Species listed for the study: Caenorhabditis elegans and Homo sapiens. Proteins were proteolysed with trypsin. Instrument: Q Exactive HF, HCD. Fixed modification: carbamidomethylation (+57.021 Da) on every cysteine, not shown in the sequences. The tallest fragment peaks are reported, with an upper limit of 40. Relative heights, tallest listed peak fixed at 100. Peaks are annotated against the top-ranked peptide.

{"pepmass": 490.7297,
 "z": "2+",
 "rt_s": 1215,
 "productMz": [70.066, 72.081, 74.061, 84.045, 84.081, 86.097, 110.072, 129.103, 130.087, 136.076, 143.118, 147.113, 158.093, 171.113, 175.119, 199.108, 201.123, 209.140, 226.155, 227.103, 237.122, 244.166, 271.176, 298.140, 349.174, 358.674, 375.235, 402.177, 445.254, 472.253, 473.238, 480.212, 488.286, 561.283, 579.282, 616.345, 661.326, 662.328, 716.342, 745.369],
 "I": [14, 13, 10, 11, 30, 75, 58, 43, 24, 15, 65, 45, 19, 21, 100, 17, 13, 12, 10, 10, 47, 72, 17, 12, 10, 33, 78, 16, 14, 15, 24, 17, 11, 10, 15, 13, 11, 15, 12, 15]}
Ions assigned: imm V (72.081); a_1 (74.061); imm K-17 (84.081); imm H (110.072); y_1-18 (129.103); y_1-17 (130.087); imm Y (136.076); y_1 (147.113); a_2 (237.122); y_3 (349.174); y_6(2+) (358.674); b_3 (402.177); y_4 (480.212); y_5 (579.282); y_6 (716.342)
Proposed peptide: TYHVMSDK [99%]
Molecular formula: C42H65N11O14S; Theoretical neutral mass: 979.4433 Da; Cleavages seen: 5 of 7; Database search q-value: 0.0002; From protein: IgGFc_binding domain-containing protein (C12D12.1, H2KYQ3); Protein positions: 214-221; Protein's organism: Caenorhabditis elegans